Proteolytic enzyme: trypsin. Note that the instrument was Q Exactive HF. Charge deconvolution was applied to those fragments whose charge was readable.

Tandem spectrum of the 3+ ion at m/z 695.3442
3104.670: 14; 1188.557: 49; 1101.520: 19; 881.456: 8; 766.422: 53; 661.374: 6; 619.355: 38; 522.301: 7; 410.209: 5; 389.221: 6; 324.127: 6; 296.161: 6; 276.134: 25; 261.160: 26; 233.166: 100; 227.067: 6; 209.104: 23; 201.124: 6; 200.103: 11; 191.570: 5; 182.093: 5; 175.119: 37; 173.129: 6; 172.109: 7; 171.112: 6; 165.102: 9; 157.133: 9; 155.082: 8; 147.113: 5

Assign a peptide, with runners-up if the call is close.
* LFQAIDAHSGYDFPFSLR | 99%

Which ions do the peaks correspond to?
172.109 → int QA-CO
173.129 → int SL-CO
175.119 → y1
200.103 → int QA
201.124 → int SL
209.104 → int AH
233.166 → a2
261.160 → b2
276.134 → int FQ
389.221 → b3
522.301 → y4
619.355 → y5
766.422 → y6
881.456 → y7
1101.520 → y9
1188.557 → y10

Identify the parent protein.
Fatty acid hydroxylase domain-containing protein (SMACR_00952, A0A8S8ZTH8), residues 229 to 246.

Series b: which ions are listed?
b2 and b3.